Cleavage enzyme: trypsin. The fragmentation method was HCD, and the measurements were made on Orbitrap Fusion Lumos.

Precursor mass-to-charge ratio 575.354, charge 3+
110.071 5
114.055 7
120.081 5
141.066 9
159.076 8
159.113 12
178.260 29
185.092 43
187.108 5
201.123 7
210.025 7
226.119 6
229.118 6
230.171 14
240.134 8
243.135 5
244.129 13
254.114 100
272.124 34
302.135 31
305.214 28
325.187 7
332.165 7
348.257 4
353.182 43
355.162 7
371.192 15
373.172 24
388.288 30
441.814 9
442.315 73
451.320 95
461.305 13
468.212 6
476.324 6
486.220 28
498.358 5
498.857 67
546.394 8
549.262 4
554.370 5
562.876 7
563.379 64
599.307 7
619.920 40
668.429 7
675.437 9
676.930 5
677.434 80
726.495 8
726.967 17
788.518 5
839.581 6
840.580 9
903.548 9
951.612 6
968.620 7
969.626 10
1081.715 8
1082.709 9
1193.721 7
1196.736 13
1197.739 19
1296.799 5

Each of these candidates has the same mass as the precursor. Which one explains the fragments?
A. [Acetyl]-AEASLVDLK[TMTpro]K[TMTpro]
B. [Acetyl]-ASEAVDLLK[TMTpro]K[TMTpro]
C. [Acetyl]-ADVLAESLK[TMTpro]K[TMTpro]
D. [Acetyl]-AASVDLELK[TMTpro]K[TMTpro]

Pick D, [Acetyl]-AASVDLELK[TMTpro]K[TMTpro]. Counting the matched b and y ions gives 4 for A, 4 for B, 4 for C and 13 for D.

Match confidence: 0.99
Peaks accounted for: y1 at 451.320, y2++ at 442.315, y3++ at 498.857, y4++ at 563.379, y5++ at 619.920, y6++ at 677.434, y7++ at 726.967, b1 at 114.055, b2 at 185.092, b3 at 272.124, b4 at 371.192, b5 at 486.220, b6 at 599.307, y4-H2O++ at 554.370, y6-H2O++ at 668.429, b3-H2O at 254.114, b4-H2O at 353.182, b5-H2O at 468.212, a3 at 244.129, int AS-H2O at 141.066, int AS at 159.076, int SV-CO at 159.113, int SV at 187.108, int DL-CO at 201.123, int DL at 229.118, int LE at 243.135, int SVD at 302.135, int ASVD at 373.172, int LK[TMTpro] at 546.394, int ELK[TMTpro] at 675.437, int LELK[TMTpro] at 788.518, whole tag at 305.214